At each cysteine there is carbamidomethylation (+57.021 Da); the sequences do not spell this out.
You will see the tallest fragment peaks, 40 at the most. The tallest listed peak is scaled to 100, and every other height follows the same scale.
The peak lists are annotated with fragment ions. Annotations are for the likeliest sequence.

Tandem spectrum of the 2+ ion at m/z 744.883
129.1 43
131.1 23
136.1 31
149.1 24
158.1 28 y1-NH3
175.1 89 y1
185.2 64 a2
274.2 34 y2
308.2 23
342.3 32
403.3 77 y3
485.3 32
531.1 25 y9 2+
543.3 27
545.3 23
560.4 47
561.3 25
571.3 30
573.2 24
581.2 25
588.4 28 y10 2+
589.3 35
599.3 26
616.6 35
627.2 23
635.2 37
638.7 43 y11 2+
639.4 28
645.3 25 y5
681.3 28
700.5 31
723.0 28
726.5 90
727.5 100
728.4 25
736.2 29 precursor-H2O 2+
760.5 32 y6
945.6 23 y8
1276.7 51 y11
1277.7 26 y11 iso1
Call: LVTDDGKDIEEVR
Assignment confidence: very high
PTMs: none; Molecular formula: C62H105N17O25; Calculated mass: 1487.7468 Da; Cleavages seen: 9 of 12

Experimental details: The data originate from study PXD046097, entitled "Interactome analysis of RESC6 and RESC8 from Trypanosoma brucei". In terms of species, the sample is from Trypanosoma brucei. Peptides were produced with trypsin as the protease. Instrument: Orbitrap Fusion Lumos, HCD. Fragments were measured at unit resolution, so match them within 0.5 m/z.